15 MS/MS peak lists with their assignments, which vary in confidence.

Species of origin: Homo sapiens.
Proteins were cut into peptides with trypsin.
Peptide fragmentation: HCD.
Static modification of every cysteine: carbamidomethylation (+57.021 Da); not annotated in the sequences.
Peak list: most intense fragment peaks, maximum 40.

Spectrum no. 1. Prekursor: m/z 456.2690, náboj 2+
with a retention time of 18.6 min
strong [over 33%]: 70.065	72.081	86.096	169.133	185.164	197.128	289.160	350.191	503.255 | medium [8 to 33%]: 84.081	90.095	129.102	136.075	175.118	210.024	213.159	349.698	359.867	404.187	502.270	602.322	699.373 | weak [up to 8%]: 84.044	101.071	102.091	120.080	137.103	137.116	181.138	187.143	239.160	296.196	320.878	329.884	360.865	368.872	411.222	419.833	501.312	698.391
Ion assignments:
175.12	y(1) +R
289.16	y(2) +N
404.19	y(3) +N[Deamidated]
503.26	y(4) +V
602.32	y(5) +V
699.37	y(6) +P
350.19	y(6)++
213.16	b(2) +LV
185.16	a(2)
169.13	VP-CO internal
197.13	VP internal
296.20	VPV internal
411.22	PVVN[Deamidated] internal
70.07	immonium P
72.08	immonium V
86.10	immonium L/I
Interpretation: LVPVVN[Deamidated]NR (confidence 95%)
Monoisotopic mass: 910.5236 Da; Protein: Dystroglycan 1 (DAG1, Q14118); Protein positions: 227-234

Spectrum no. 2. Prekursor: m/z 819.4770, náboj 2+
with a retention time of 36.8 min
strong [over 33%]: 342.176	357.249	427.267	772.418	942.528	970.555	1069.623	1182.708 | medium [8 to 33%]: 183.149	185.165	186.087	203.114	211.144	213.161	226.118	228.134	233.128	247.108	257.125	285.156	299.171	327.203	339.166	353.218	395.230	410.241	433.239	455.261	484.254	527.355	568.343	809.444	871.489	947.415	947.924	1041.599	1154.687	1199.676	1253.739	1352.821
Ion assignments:
357.25	y(3) +PIK
527.36	y(5) +GI
871.49	y(8) +NTE
970.56	y(9) +V
1069.62	y(10) +V
1182.71	y(11) +I
1352.82	y(13) +GI
285.16	b(3) +GVQ
342.18	b(4) +G
455.26	b(5) +I
568.34	b(6) +I
427.27	a(5)
183.15	IP-CO internal
185.17	IV-CO internal
186.09	QG internal
211.14	IP internal
213.16	IV internal
228.13	VQ internal
299.17	QGI internal
Interpretation: GVQGIIVVNTEGIPIK via the M+1 peak (confidence 90%)
Monoisotopic mass: 1635.9560 Da; Protein: Dynein light chain roadblock-type 1 (DYNLRB1, Q9NP97); Protein positions: 16-31

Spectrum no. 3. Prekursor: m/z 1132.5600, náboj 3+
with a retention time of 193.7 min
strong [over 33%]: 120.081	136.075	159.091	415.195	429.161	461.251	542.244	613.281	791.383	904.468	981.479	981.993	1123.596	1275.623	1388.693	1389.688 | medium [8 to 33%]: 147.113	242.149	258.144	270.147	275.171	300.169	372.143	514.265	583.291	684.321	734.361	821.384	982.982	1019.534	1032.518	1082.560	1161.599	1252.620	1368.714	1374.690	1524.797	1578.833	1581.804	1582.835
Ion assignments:
147.11	y(1) +K
275.17	y(2) +Q
461.25	y(3) +W
734.36	y(5) +CL
791.38	y(6) +G
904.47	y(7) +L
1032.52	y(8) +Q
1275.62	y(10) +DQ
1388.69	y(11) +L
300.17	b(2) +IW
415.20	b(3) +D
514.27	b(4) +V
258.14	y(2)-NH3
1389.69	y(25)-NH3++
583.29	b(5)-H2O
1082.56	b(10)-H2O
242.15	QL internal
120.08	immonium F
159.09	immonium W
Interpretation: IWDVSVN[Deamidated]SVVSTFPMGSTVLDQQLGCLWQK (confidence 65%); or IWDVSVNSVVSTFPMGSTVLDQQLGCLWQK via the M+1 peak (confidence 15%); or IWDVSVNSVVSTFPMGSTVLDQ[Deamidated]QLGCLWQK (confidence 10%)
Protein: WD repeat-containing protein 1 (WDR1, O75083); Protein positions: 260-289

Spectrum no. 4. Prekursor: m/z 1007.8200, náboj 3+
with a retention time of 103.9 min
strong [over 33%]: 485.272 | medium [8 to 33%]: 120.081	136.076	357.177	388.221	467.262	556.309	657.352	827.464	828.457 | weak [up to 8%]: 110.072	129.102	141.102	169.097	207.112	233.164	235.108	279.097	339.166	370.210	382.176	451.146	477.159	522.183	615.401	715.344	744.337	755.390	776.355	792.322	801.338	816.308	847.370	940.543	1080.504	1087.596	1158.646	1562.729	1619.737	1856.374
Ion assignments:
388.22	y(4)
485.27	y(5) +P
556.31	y(6) +A
657.35	y(7) +T
827.46	y(9) +GL
940.54	y(10) +L
1087.60	y(11) +F
1158.65	y(12) +A
451.15	b(4)
522.18	b(5) +A
816.31	b(7) +FF
129.10	y(1)-H2O
370.21	y(4)-H2O
467.26	y(5)-H2O
792.32	b(14)-NH3++
141.10	AP-CO internal
169.10	AP internal
207.11	YA-CO internal
235.11	YA internal
279.10	DY internal
339.17	PPGS internal
382.18	YAF internal
120.08	immonium F
136.08	immonium Y
Interpretation: GDYDAFFEARENNAVYAFLGLTAPPGSK via the M+1 peak (confidence 65%); or GDYDAFFEAREN[Deamidated]NAVYAFLGLTAPPGSK (confidence 10%); or GDYDAFFEARENN[Deamidated]AVYAFLGLTAPPGSK (confidence 10%)
Protein: Adapter SH3BGRL (SH3BGRL, O75368); Protein positions: 77-104

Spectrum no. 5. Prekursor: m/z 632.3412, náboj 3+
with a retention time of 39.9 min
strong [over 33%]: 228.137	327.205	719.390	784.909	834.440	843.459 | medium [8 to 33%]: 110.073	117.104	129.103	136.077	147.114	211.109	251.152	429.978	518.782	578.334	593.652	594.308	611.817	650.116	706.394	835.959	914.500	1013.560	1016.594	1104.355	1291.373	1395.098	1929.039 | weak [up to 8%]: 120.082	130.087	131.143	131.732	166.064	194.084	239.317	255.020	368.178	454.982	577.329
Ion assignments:
147.11	y(1) +K
578.33	y(5)
706.39	y(6) +Q
843.46	y(7) +H
914.50	y(8) +A
1013.56	y(9) +V
719.39	y(13)++
784.91	y(14)++ +M
834.44	y(15)++ +V
228.14	b(2) +VQ
327.21	b(3) +V
129.10	y(1)-H2O
130.09	y(1)-NH3
211.11	b(2)-NH3
368.18	VMH internal
110.07	immonium H
120.08	immonium F
Interpretation: VQVMHSSIVAHQNFGLK (confidence 99%)
Monoisotopic mass: 1893.9883 Da; Protein: E3 ubiquitin-protein ligase UBR2 (UBR2, Q8IWV8); Protein positions: 300-316

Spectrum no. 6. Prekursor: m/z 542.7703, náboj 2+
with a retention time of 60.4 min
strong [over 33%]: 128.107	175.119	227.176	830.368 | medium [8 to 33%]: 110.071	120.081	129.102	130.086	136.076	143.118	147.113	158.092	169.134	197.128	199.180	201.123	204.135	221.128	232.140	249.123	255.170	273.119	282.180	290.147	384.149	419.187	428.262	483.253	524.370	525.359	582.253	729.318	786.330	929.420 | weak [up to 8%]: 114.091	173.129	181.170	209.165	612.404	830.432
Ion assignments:
175.12	y(1) +R
290.15	y(2) +D
419.19	y(3) +E
582.25	y(4) +Y
729.32	y(5) +F
830.37	y(6) +T
255.17	b(2) +[Acetyl]-LV
158.09	y(1)-NH3
273.12	y(2)-NH3
128.11	a(1)
227.18	a(2)
173.13	VT-CO internal
201.12	VT internal
221.13	TF-CO internal
249.12	TF internal
120.08	immonium F
136.08	immonium Y
Interpretation: [Acetyl]-LVTFYEDR (confidence 99%)
Monoisotopic mass: 1083.5237 Da; Protein: Ketimine reductase mu-crystallin (CRYM, Q14894); Protein positions: 76-83

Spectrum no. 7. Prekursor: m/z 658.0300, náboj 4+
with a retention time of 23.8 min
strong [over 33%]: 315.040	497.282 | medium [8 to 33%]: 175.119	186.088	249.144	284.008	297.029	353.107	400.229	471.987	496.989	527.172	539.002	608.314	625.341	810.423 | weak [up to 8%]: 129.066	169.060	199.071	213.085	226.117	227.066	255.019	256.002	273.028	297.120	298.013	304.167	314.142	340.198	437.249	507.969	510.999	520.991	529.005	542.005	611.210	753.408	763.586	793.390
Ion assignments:
175.12	y(1) +R
400.23	y(3) +PQ
497.28	y(4) +P
249.14	y(4)++
625.34	y(5) +Q
753.41	y(6) +Q
810.42	y(7) +G
608.31	y(5)-NH3
793.39	y(7)-NH3
227.07	b(2)-H2O
527.17	b(5)-H2O
186.09	QG internal
226.12	QP internal
Interpretation: EDGNEEDKENQGDETQGQQPPQR via the M+1 peak (confidence 85%)
Monoisotopic mass: 2627.0968 Da; Protein: Y-box-binding protein 1 (YBX1, P67809); Protein positions: 257-279

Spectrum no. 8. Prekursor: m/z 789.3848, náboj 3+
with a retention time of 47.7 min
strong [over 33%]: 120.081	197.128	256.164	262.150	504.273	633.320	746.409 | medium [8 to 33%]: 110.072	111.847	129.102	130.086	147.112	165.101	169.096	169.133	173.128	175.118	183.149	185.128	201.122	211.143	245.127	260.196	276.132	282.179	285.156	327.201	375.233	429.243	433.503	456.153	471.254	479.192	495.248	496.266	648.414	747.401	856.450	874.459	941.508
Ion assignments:
175.12	y(1) +R
262.15	y(2) +S
375.23	y(3) +I
504.27	y(4) +E
633.32	y(5) +E
746.41	y(6) +L
874.46	y(7) +Q
256.16	b(3) +AAL
327.20	b(4) +A
856.45	y(7)-H2O
173.13	IS-CO internal
185.13	AL internal
201.12	IS internal
276.13	FQ internal
120.08	immonium F
Interpretation: AALAAFNAQNNGSNFQLEEISR via the M+1 peak (confidence 65%); or AALAAFNAQNN[Deamidated]GSNFQLEEISR (confidence 15%)

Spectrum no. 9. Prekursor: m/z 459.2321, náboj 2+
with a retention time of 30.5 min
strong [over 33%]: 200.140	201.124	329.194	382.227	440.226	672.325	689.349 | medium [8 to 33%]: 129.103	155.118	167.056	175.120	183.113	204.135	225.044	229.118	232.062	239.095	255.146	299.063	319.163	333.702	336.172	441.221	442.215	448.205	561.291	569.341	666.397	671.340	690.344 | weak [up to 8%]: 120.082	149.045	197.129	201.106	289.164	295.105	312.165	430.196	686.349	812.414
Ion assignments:
204.14	y(2) +GK
319.16	y(3) +D
448.21	y(4) +E
561.29	y(5) +L
689.35	y(6) +Q
229.12	b(2) +N[Deamidated]I
129.10	y(1)-H2O
430.20	y(4)-H2O
671.34	y(6)-H2O
672.33	y(6)-NH3
336.17	y(6)-H2O++
201.12	a(2)
Interpretation: N[Deamidated]IQLEDGK (confidence 99%)
Monoisotopic mass: 916.4502 Da; Protein: Cytosolic 10-formyltetrahydrofolate dehydrogenase (ALDH1L1, O75891); Protein positions: 291-298

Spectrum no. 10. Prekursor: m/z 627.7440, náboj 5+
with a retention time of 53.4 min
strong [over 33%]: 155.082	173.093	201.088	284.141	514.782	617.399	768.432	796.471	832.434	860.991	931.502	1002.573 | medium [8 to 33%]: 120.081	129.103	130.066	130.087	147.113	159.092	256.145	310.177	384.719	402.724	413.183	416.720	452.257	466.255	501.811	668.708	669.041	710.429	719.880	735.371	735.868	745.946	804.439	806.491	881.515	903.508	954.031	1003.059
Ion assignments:
147.11	y(1) +K
617.40	y(10)++
710.43	y(12)++ +AD
745.95	y(13)++ +A
796.47	y(14)++ +T
860.99	y(15)++ +E
954.03	y(16)++ +W
668.71	y(17)+++ +P
201.09	b(2) +AE
129.10	y(1)-H2O
130.09	y(1)-NH3
173.09	a(2)
413.18	PWE internal
120.08	immonium F
159.09	immonium W
669.04	y(17)+++ isotope
Interpretation: AEPSSFRASVVPWETAADVRLHLQQVLK (confidence 90%)
Monoisotopic mass: 3133.6673 Da; Protein: Phosphoethanolamine/phosphocholine phosphatase (PHOSPHO1, Q8TCT1); Protein positions: 238-265

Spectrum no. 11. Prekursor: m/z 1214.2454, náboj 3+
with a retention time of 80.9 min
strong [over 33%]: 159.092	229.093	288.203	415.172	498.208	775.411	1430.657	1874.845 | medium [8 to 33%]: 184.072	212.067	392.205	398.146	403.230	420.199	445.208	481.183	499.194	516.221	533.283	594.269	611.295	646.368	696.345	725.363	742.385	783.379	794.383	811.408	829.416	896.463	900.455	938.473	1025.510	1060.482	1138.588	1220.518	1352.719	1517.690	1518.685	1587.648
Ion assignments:
288.20	y(2) +LR
403.23	y(3) +D
900.46	y(8)
1060.48	y(9) +C
1220.52	y(10) +C
1430.66	y(12) +PL
1517.69	y(13) +S
1874.85	y(16) +PPY
229.09	b(2) +NN
415.17	b(3) +W
516.22	b(4) +T
742.39	b(6) +LL
829.42	b(7) +S
212.07	b(2)-NH3
398.15	b(3)-NH3
498.21	b(4)-H2O
499.19	b(4)-NH3
611.30	b(5)-H2O
725.36	b(6)-NH3
811.41	b(7)-H2O
420.20	PGAGH internal
445.21	PPYS internal
533.28	PGAGHL internal
159.09	immonium W
1518.69	y(13) isotope
Interpretation: NNWTLLSYPGAGHLIEPPYSPLCCASTTHDLR (confidence 90%)
Monoisotopic mass: 3639.7239 Da; Protein: Bile acid-CoA:amino acid N-acyltransferase (BAAT, Q14032); Protein positions: 350-381

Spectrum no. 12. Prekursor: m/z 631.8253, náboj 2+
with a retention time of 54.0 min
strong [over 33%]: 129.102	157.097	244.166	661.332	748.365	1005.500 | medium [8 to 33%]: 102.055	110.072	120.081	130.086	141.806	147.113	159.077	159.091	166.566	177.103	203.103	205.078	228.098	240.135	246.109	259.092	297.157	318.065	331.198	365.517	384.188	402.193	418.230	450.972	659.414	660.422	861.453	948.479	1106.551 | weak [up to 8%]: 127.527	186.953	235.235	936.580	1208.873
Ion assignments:
147.11	y(1) +K
244.17	y(2) +P
331.20	y(3) +S
418.23	y(4) +S
661.33	y(6) +GW
748.37	y(7) +S
861.45	y(8) +L
948.48	y(9) +S
1005.50	y(10) +G
1106.55	y(11) +T
157.10	b(1) +[Carbamyl]-L
130.09	y(1)-NH3
240.14	b(2)-H2O
297.16	b(3)-H2O
384.19	b(4)-H2O
129.10	a(1)
159.08	TG internal
228.10	TGS-H2O internal
246.11	TGS internal
159.09	immonium W
Interpretation: [Carbamyl]-LTGSLSGWSSPK (confidence 99%)
Monoisotopic mass: 1261.6303 Da; Protein: Aconitate hydratase, mitochondrial (ACO2, Q99798); Protein positions: 234-245

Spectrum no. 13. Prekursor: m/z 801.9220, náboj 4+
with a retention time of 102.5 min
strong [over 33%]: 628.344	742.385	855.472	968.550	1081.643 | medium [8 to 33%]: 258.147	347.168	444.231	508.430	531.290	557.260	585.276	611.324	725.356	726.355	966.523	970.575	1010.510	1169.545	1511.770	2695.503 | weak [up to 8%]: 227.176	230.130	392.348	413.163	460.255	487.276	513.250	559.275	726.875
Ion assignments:
347.17	y(3) +GDR
460.26	y(4) +L
531.29	y(5) +A
628.34	y(6) +P
742.39	y(7) +N
855.47	y(8) +L
968.55	y(9) +L
1081.64	y(10) +L
258.15	b(3) +SVA
444.23	b(4) +W
1169.55	b(11)
611.32	y(6)-NH3
725.36	y(7)-NH3
227.18	LL internal
Interpretation: SVAWNPSPAVCLVAAAVEDSVLLLNPALGDR (confidence 90%)
Monoisotopic mass: 3203.6649 Da; Protein: Ribosome biogenesis protein BOP1 (BOP1, Q14137); Protein positions: 459-489

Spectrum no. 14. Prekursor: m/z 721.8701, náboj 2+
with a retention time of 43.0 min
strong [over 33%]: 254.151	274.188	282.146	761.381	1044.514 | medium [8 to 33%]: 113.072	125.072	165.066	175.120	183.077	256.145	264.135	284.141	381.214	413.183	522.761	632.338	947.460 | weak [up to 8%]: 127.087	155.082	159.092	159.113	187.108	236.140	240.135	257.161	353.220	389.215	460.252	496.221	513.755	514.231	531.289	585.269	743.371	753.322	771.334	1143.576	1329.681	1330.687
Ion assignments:
175.12	y(1) +R
274.19	y(2) +V
389.22	y(3) +D
460.25	y(4) +A
531.29	y(5) +A
632.34	y(6) +T
761.38	y(7) +E
947.46	y(8) +W
1044.51	y(9) +P
522.76	y(9)++
1143.58	y(10) +V
1329.68	y(12) +SV
257.16	y(2)-NH3
743.37	y(7)-H2O
513.76	y(9)-H2O++
183.08	b(2)-H2O
282.15	b(3)-H2O
381.21	b(4)-H2O
159.11	SV-CO internal
187.11	SV internal
256.15	PW-CO internal
284.14	PW internal
413.18	PWE internal
514.23	PWET internal
585.27	PWETA internal
159.09	immonium W
1330.69	y(12) isotope
Interpretation: [Acetyl]-ASVVPWETAADVR (confidence 99%)
Monoisotopic mass: 1441.7201 Da; Protein: Phosphoethanolamine/phosphocholine phosphatase (PHOSPHO1, Q8TCT1); Protein positions: 245-257

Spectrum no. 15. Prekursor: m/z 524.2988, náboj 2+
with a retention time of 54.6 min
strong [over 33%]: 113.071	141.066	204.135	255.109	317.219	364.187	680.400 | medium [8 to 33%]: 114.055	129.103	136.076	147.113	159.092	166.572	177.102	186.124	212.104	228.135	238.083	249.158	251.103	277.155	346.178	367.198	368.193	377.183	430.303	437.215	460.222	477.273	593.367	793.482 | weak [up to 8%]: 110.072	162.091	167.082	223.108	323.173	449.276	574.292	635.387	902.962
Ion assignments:
147.11	y(1) +K
204.14	y(2) +G
317.22	y(3) +I
430.30	y(4) +I
593.37	y(5) +Y
680.40	y(6) +S
793.48	y(7) +L
141.07	b(1) +[Carbamyl]-P
255.11	b(2) +N
368.19	b(3) +L
129.10	y(1)-H2O
186.12	y(2)-H2O
238.08	b(2)-NH3
437.22	b(4)-H2O
113.07	a(1)
223.11	SY-CO internal
228.14	NL internal
249.16	YI-CO internal
251.10	SY internal
277.16	YI internal
346.18	LSY-H2O internal
364.19	LSY internal
477.27	LSYI internal
136.08	immonium Y
Interpretation: [Carbamyl]-PNLSYIIGK (confidence 99%)
Monoisotopic mass: 1046.5760 Da; Protein: Complement C3 (C3, P01024); Protein positions: 1616-1624